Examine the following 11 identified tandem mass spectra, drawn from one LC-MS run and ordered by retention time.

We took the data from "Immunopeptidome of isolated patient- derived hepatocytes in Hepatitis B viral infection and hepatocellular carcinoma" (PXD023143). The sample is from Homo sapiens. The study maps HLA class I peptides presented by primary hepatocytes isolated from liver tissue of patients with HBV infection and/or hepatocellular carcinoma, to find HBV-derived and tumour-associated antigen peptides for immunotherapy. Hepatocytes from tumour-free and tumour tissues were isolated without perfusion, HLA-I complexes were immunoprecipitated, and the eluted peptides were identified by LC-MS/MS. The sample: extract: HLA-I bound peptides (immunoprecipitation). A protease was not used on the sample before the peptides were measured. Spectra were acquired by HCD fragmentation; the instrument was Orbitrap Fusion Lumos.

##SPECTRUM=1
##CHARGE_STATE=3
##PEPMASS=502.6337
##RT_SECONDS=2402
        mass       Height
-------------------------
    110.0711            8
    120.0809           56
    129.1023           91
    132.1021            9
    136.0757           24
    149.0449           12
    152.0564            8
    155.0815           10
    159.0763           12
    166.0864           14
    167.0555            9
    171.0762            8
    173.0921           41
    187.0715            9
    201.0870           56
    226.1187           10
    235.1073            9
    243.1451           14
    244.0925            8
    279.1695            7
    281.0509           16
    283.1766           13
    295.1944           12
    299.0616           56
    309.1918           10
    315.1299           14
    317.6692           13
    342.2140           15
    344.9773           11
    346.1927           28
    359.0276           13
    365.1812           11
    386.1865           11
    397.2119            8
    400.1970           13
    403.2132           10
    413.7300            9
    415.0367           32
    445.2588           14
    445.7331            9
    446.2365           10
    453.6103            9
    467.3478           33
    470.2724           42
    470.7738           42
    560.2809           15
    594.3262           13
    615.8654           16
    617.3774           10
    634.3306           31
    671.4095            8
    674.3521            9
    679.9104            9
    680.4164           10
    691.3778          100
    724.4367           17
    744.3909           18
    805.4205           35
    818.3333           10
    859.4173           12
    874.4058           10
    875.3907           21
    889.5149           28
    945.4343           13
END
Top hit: FKNKVPEKQKLF
Conf.: probable
PTMs: none | Matched intensity: 15% | Order not shown by the fragments: N3-V5, P6-K10
Peak annotations: 166.0864 y1; 279.1695 y2; 889.5149 y7; 445.2588 y7^2; 615.8654 y10^2; 679.9104 y11^2; 453.6103 y11^3; 617.3774 b5; 309.1918 b5^2; 413.7300 b7-NH3^2; 120.0809 immonium F; 680.4164 y11^2 13C
Probable second peptide in the scan: AENPGKYNI, charge 2, m/z 503.25; its peaks: 132.1021 y1; 201.0870 b2; 315.1299 b3; 594.3262 y5; 691.3778 y6; 805.4205 y7; 874.4058 b8

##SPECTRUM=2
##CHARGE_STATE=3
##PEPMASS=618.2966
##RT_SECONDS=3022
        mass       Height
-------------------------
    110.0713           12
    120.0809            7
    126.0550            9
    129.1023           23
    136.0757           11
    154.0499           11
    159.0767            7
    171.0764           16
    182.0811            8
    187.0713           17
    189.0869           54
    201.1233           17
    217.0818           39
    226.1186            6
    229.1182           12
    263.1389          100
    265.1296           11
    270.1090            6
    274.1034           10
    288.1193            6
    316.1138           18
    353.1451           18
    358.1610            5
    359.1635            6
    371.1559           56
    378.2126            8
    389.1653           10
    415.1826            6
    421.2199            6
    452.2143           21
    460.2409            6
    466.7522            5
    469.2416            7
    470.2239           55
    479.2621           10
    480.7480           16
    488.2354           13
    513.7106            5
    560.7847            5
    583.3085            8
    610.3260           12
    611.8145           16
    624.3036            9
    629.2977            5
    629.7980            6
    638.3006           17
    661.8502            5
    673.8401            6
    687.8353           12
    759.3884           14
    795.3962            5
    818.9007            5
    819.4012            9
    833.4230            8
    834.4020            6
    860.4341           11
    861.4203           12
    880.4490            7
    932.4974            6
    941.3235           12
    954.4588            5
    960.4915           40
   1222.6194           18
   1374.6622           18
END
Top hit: SEGEEVPQDKAPSHVPF
Conf.: probable
PTMs: none | Matched intensity: 33% | Taxon: Homo sapiens | Order not shown by the fragments: S1-E2, E4-V6, P7-V15, P16-F17
Peak annotations: 263.1389 y2; 1222.6194 y11; 611.8145 y11^2; 818.9007 y15^2; 217.0818 b2; 274.1034 b3; 189.0869 a2; 316.1138 EGE internal; 358.1610 EEV internal; 415.1826 GEEV internal; 421.2199 PSHV internal; 469.2416 PQDK internal; 110.0713 immonium H; 120.0809 immonium F; 819.4012 y15^2 13C

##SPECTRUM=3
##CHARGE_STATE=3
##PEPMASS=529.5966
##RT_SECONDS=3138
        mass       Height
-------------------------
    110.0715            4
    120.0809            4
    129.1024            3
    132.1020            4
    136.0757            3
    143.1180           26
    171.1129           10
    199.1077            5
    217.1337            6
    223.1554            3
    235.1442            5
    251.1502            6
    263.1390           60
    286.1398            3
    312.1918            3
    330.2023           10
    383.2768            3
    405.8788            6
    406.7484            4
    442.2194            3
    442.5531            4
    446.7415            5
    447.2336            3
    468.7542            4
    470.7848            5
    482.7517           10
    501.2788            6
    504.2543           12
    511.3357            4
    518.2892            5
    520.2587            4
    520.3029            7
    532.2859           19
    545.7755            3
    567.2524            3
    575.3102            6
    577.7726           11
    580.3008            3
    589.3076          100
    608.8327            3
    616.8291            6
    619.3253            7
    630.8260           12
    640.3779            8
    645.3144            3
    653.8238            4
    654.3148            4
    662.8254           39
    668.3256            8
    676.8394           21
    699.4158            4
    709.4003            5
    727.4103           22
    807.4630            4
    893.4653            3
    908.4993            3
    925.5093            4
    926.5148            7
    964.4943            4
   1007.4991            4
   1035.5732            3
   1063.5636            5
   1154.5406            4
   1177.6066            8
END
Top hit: GLDSGHIRGAVNM[Oxidation]PF
Conf.: secure
PTMs: oxidation on M13 | Matched intensity: 56% | Taxon: Homo sapiens | Order not shown by the fragments: G1-L2, S4-H6, I7-G9, P14-F15
Peak annotations: 263.1390 y2; 171.1129 b2; 286.1398 b3; 567.2524 b6; 893.4653 b9; 447.2336 b9^2; 964.4943 b10; 482.7517 b10^2; 1063.5636 b11; 532.2859 b11^2; 1177.6066 b12; 589.3076 b12^2; 662.8254 b13^2; 580.3008 b12-H2O^2; 653.8238 b13-H2O^2; 654.3148 b13-NH3^2; 143.1180 a2; 1035.5732 a11; 223.1554 HI-CO internal; 251.1502 HI internal; 110.0715 immonium H; 120.0809 immonium F
Probable second peptide in the scan: RLIQESPTL, charge 2, m/z 528.81; its peaks: 132.1020 y1; 330.2023 y3; 383.2768 b3; 511.3357 b4; 640.3779 b5; 727.4103 b6; 925.5093 b8

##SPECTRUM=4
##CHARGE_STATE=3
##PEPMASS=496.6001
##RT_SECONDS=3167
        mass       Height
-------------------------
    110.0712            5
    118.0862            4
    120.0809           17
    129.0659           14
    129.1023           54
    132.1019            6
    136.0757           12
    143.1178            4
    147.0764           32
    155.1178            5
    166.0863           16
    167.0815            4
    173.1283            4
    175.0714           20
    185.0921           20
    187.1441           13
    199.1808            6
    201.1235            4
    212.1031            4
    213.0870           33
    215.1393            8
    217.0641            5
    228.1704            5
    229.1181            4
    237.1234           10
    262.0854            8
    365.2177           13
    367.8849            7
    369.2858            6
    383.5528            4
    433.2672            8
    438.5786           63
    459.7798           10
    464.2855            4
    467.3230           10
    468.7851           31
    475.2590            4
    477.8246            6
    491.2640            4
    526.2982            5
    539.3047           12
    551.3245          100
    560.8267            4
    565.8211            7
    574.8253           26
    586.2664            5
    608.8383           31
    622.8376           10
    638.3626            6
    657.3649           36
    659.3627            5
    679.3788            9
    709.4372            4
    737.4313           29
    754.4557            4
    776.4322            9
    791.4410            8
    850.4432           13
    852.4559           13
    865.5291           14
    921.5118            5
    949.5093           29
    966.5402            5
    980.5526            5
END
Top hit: SSPDPVRGEVVKAF
Conf.: secure
PTMs: none | Matched intensity: 39% | Order not shown by the fragments: P5-V10
Peak annotations: 166.0863 y1; 237.1234 y2; 365.2177 y3; 464.2855 y4; 551.3245 y10^2; 608.8383 y11^2; 657.3649 y12^2; 438.5786 y12^3; 175.0714 b2; 147.0764 a2; 638.3626 PVRGEV internal; 120.0809 immonium F

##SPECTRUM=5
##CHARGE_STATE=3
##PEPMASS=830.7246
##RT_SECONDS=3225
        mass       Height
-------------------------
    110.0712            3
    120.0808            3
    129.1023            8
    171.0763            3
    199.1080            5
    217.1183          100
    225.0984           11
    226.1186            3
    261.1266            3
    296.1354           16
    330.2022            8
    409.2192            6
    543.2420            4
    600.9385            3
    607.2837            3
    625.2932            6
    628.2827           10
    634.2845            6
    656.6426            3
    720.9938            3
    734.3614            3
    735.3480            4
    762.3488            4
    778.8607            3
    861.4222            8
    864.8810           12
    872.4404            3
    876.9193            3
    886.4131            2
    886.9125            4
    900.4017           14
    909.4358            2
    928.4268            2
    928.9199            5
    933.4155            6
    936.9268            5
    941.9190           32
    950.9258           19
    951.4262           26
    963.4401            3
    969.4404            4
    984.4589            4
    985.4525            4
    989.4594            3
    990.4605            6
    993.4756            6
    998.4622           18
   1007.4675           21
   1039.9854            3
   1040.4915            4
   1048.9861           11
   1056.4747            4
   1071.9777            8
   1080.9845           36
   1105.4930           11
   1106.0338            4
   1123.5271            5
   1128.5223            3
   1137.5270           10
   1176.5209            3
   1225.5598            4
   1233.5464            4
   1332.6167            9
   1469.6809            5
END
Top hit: SHAISEHVEDAGVHSGDATLM[Oxidation]LPT
Conf.: secure
PTMs: oxidation on M21 | Matched intensity: 76% | Taxon: Homo sapiens | Order not shown by the fragments: S1-H2, S5-E6, G16-D17, P23-T24
Peak annotations: 217.1183 y2; 330.2022 y3; 225.0984 b2; 296.1354 b3; 409.2192 b4; 625.2932 b6; 762.3488 b7; 861.4222 b8; 990.4605 b9; 1105.4930 b10; 1176.5209 b11; 1233.5464 b12; 1332.6167 b13; 1469.6809 b14; 735.3480 b14^2; 778.8607 b15^2; 864.8810 b17^2; 900.4017 b18^2; 950.9258 b19^2; 1007.4675 b20^2; 1080.9845 b21^2; 1137.5270 b22^2; 199.1080 y2-H2O; 607.2837 b6-H2O; 941.9190 b19-H2O^2; 998.4622 b20-H2O^2; 1071.9777 b21-H2O^2; 1128.5223 b22-H2O^2; 734.3614 a7; 261.1266 LM[Oxidation] internal; 110.0712 immonium H; 951.4262 b19^2 13C

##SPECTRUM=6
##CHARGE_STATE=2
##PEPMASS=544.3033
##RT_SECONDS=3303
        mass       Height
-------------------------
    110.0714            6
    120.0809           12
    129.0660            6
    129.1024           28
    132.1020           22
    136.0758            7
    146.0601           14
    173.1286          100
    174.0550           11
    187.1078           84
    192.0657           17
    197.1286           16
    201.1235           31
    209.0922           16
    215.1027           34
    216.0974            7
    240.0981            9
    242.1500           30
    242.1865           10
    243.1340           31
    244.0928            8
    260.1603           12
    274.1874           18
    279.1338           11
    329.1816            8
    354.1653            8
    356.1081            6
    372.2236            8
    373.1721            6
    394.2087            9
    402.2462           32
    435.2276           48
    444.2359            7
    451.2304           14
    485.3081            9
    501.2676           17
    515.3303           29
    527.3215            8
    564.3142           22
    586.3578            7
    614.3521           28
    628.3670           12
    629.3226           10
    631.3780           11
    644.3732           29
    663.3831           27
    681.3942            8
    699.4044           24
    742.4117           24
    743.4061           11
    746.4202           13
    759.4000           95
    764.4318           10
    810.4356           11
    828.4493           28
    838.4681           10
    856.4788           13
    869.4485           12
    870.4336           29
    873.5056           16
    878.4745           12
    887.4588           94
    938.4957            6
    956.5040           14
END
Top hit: DVLKATAEQI
Conf.: secure
PTMs: none | Matched intensity: 29% | Taxon: Homo sapiens | Order not shown by the fragments: D1-V2, L3-A5
Peak annotations: 132.1020 y1; 260.1603 y2; 873.5056 y8; 215.1027 b2; 527.3215 b5; 628.3670 b6; 699.4044 b7; 828.4493 b8; 956.5040 b9; 242.1500 y2-H2O; 243.1340 y2-NH3; 742.4117 y7-H2O; 856.4788 y8-NH3; 681.3942 b7-H2O; 810.4356 b8-H2O; 938.4957 b9-H2O; 187.1078 a2; 372.2236 KATA internal; 373.1721 ATAE internal

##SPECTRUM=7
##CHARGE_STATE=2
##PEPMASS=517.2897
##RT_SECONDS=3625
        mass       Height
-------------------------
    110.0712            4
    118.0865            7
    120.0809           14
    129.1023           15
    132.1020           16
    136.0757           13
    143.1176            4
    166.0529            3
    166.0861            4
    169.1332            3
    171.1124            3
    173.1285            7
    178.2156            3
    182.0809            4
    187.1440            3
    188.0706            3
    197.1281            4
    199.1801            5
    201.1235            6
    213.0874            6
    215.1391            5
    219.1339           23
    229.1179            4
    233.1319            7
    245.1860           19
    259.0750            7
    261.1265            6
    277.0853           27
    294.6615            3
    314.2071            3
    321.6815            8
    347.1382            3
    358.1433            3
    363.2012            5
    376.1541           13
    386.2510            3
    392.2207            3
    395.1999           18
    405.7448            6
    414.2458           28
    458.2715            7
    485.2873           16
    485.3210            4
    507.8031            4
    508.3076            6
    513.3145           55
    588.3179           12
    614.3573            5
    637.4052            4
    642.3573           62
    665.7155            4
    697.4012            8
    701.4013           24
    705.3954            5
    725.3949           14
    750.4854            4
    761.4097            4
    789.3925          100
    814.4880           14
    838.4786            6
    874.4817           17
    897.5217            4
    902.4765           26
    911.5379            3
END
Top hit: RSAVVEM[Oxidation]LI
Conf.: secure
PTMs: oxidation on M7 | Matched intensity: 65% | Taxon: Homo sapiens | Order not shown by the fragments: R1-V4
Peak annotations: 132.1020 y1; 245.1860 y2; 392.2207 y3; 414.2458 b4; 513.3145 b5; 642.3573 b6; 321.6815 b6^2; 789.3925 b7; 395.1999 b7^2; 902.4765 b8; 725.3949 b7-CH4SO; 838.4786 b8-CH4SO; 386.2510 a4; 485.3210 a5; 874.4817 a8; 485.2873 parent-CH4SO^2; 143.1176 AV-CO internal; 171.1124 AV internal; 201.1235 VE-CO internal; 229.1179 VE internal; 233.1319 M[Oxidation]L-CO internal; 259.0750 EM[Oxidation]-H2O internal; 261.1265 M[Oxidation]L internal; 277.0853 EM[Oxidation] internal; 358.1433 VEM[Oxidation]-H2O internal; 376.1541 VEM[Oxidation] internal

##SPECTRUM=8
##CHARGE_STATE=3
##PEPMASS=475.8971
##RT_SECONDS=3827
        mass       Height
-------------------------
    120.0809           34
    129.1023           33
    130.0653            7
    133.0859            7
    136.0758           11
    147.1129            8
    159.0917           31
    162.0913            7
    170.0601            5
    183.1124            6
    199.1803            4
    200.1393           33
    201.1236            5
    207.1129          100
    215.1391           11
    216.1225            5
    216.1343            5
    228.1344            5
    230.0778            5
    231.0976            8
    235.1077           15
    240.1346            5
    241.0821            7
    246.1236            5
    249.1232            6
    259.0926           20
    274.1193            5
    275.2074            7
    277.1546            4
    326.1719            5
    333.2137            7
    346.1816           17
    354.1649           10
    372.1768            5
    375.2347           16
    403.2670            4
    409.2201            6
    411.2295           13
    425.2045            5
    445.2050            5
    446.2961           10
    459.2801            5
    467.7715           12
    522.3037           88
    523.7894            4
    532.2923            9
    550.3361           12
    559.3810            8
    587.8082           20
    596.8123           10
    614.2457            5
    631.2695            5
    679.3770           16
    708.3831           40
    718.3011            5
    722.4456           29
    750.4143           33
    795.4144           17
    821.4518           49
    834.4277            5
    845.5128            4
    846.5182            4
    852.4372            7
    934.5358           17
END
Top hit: SKDNEGSWFRSL
Conf.: secure
PTMs: none | Matched intensity: 32% | Taxon: Homo sapiens | Order not shown by the fragments: S1-K2, D3-N4, R10-L12
Peak annotations: 375.2347 y3; 522.3037 y4; 708.3831 y5; 795.4144 y6; 852.4372 y7; 216.1343 b2; 445.2050 b4; 631.2695 b6; 718.3011 b7; 201.1236 y2-H2O; 346.1816 y5-NH3^2; 834.4277 y7-H2O; 614.2457 b6-NH3; 120.0809 immonium F; 159.0917 immonium W

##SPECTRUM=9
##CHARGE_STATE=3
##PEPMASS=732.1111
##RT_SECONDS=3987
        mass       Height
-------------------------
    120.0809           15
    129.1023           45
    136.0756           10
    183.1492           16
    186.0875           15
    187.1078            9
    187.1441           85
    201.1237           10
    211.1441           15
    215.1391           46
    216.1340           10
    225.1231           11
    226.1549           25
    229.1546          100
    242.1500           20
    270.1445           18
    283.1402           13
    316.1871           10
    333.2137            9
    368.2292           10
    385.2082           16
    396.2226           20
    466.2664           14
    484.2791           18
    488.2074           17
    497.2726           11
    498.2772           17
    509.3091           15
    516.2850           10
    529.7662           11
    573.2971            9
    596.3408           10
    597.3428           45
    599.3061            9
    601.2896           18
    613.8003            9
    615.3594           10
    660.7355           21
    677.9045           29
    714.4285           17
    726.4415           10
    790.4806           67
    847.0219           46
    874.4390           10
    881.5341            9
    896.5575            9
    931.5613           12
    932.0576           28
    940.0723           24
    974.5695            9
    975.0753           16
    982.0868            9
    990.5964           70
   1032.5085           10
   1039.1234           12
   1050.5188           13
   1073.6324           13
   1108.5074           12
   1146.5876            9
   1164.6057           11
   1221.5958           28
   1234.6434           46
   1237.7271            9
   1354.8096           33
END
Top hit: TITSVLPKPALVASRVEVSKV
Conf.: secure
PTMs: none | Matched intensity: 55% | Taxon: Homo sapiens | Order not shown by the fragments: T1-I2, P7-K8, P9-L11, A13-V18
Peak annotations: 333.2137 y3; 974.5695 y9; 1073.6324 y10; 1354.8096 y13; 677.9045 y13^2; 790.4806 y15^2; 847.0219 y16^2; 896.5575 y17^2; 940.0723 y18^2; 990.5964 y19^2; 660.7355 y19^3; 215.1391 b2; 316.1871 b3; 931.5613 b18^2; 975.0753 b19^2; 1039.1234 b20^2; 229.1546 y2-NH3; 982.0868 y19-NH3^2; 385.2082 b4-H2O; 484.2791 b5-H2O; 187.1441 a2; 726.4415 parent-NH3^3; 183.1492 LP-CO internal; 187.1078 SV internal; 211.1441 LP internal; 216.1340 SK internal; 226.1549 PK internal

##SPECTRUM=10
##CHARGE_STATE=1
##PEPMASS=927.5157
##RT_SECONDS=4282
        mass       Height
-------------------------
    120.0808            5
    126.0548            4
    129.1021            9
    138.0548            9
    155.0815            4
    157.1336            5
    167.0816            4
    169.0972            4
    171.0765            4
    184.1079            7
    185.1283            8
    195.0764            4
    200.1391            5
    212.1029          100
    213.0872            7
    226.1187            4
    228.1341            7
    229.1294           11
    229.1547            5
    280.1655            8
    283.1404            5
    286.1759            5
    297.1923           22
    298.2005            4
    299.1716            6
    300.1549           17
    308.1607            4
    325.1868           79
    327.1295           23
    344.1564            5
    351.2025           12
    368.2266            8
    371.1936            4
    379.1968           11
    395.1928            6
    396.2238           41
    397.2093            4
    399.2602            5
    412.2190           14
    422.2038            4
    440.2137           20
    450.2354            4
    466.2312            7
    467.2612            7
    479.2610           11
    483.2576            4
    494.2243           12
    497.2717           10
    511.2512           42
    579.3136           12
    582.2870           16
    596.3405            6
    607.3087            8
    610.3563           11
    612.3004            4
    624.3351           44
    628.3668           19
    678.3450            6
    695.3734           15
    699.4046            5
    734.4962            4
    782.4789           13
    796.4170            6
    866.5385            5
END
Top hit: ALDPNIATL
Conf.: secure
PTMs: none | Matched intensity: 52% | Taxon: Homo sapiens | Order not shown by the fragments: A1-L2
Peak annotations: 628.3668 y6; 185.1283 b2; 300.1549 b3; 397.2093 b4; 511.2512 b5; 624.3351 b6; 695.3734 b7; 796.4170 b8; 286.1759 y3-H2O; 399.2602 y4-H2O; 610.3563 y6-H2O; 379.1968 b4-H2O; 494.2243 b5-NH3; 607.3087 b6-NH3; 678.3450 b7-NH3; 157.1336 a2; 483.2576 a5; 596.3405 a6; 299.1716 NIA internal; 325.1868 PNI internal; 327.1295 DPN internal; 396.2238 PNIA internal; 440.2137 LDPN internal; 497.2717 PNIAT internal

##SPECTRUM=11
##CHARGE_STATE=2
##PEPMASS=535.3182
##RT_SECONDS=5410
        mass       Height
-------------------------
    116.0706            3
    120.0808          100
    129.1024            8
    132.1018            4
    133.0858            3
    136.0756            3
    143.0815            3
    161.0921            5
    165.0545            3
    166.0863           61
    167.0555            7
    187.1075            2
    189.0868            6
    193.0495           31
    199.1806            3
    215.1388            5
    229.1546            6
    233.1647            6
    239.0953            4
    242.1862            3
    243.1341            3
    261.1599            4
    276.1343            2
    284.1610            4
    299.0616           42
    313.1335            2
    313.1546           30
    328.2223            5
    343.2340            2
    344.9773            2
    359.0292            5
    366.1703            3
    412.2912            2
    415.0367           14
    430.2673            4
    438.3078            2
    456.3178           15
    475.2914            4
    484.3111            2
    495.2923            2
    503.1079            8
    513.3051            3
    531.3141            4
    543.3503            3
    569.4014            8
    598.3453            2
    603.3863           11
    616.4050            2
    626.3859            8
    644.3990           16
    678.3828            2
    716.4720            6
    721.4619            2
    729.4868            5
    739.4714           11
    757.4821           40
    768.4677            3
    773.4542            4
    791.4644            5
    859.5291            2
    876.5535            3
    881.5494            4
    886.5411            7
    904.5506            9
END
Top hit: STLKTLLFF
Conf.: secure
PTMs: none | Matched intensity: 63% | Taxon: Homo sapiens | Order not shown by the fragments: S1-T2
Peak annotations: 166.0863 y1; 313.1546 y2; 768.4677 y6; 881.5494 y7; 189.0868 b2; 430.2673 b4; 531.3141 b5; 644.3990 b6; 757.4821 b7; 904.5506 b8; 284.1610 b3-H2O; 513.3051 b5-H2O; 626.3859 b6-H2O; 739.4714 b7-H2O; 886.5411 b8-H2O; 161.0921 a2; 616.4050 a6; 729.4868 a7; 876.5535 a8; 215.1388 TL internal; 233.1647 LF-CO internal; 242.1862 LK internal; 261.1599 LF internal; 328.2223 TLL internal; 343.2340 TLK internal; 456.3178 LKTL internal; 475.2914 TLLF internal; 120.0808 immonium F